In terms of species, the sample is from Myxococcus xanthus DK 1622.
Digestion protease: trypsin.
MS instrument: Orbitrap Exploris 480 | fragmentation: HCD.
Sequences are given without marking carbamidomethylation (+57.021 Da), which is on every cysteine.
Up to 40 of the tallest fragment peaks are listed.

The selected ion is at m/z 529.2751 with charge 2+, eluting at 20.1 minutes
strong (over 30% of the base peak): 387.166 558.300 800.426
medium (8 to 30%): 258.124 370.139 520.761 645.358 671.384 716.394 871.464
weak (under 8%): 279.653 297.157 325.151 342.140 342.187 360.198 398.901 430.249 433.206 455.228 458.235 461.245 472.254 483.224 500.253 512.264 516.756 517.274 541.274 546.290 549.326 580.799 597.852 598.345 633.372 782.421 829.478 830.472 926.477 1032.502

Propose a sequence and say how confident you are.
1. WAELPTGGAR: 0.99

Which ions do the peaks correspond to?
558.300: y6
800.426: y8
387.166: b3
871.464: y9
258.124: b2
671.384: y7
520.761: parent-NH3++
279.653: y6++
472.254: a4
342.187: y4-H2O
500.253: b4
461.245: y5
782.421: y8-H2O
541.274: y6-NH3
360.198: y4

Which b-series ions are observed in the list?
b2, b3 and b4.

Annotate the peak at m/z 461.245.
m/z 461.245: y5, the last 5 residues (TGGAR), charge 1+.

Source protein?
Cysteine desulfurase IscS (iscS, Q1D2G6), residues 164 to 173.

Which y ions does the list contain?
y4, y5, y6, y7, y8 and y9.